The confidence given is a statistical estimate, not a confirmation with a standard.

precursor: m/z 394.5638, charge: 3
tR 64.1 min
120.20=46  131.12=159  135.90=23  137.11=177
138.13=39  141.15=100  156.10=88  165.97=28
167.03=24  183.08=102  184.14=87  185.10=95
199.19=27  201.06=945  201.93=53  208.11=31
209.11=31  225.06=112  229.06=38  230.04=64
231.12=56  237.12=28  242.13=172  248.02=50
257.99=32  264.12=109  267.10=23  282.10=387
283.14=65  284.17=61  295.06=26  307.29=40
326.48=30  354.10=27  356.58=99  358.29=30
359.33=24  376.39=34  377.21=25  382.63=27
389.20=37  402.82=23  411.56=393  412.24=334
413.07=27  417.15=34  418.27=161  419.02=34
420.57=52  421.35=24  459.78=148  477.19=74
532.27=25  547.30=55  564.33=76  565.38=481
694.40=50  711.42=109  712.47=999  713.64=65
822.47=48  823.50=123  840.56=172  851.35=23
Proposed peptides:
1. DLLQFFK[Label:13C(6)15N(2)]PR[Label:13C(6)15N(4)], probability 0.99
Formula: C44[13C]12H86N8[15N]6O13 | Calculated mass: 1180.6723 Da | Explained intensity: 52% | Cleavages seen: 7 of 8 | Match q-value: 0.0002 | Organism: Homo sapiens | Residues the ladder does not order: D1-L2
Annotation: 185.10 [y1], 282.10 [y2], 418.27 [y3], 565.38 [y4], 712.47 [y5], 840.56 [y6], 229.06 [b2], 264.12 [y2-H2O], 823.50 [y6-NH3], 201.06 [a2], 356.58 [y8 3+ or y5 2+], 120.20 [immonium F], 713.64 [y5 isotope]

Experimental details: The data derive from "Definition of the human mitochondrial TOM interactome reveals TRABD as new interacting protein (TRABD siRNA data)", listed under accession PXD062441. The sample under study is from Homo sapiens. Sample conditions: strain: HEK293 Flp-In T-REx; material: whole cell lysate; medium: SILAC DMEM high glucose with 10% dialyzed FBS; time: 72 h after siRNA transfection; silac mix: TRABD siRNA versus non-targeting siRNA. Proteins were subjected to digestion with trypsin. Spectra were acquired by HCD fragmentation; the instrument was Orbitrap Ascend. MS2 resolution: low (0.5 m/z tolerance).